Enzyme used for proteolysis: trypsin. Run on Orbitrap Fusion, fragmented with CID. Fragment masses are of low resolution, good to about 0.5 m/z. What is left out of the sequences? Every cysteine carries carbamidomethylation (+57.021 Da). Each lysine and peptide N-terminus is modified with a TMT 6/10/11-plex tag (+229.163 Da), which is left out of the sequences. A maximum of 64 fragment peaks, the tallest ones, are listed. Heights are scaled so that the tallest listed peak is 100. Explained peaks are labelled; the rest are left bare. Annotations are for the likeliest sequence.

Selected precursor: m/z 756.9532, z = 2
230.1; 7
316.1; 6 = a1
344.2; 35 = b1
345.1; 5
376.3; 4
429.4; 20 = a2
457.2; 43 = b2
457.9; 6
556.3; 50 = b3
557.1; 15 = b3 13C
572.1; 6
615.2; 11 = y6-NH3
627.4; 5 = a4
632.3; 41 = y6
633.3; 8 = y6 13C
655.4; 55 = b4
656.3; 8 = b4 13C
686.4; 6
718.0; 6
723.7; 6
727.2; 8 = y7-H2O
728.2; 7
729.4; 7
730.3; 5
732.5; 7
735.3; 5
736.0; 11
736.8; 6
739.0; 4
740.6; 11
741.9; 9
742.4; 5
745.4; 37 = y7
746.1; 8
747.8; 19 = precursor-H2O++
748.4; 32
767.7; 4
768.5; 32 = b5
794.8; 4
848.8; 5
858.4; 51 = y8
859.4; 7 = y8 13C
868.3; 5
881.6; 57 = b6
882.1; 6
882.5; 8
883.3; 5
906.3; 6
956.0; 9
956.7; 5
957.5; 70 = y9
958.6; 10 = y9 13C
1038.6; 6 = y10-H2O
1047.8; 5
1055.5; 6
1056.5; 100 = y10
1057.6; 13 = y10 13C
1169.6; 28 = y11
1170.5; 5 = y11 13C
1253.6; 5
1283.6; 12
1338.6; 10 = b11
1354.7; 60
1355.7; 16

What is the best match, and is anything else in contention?
#1 NIVVILPSSGER (confidence 0.99)

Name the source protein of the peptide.
Cysteine synthase A (cysK, P0ABK6), residues 294 to 305.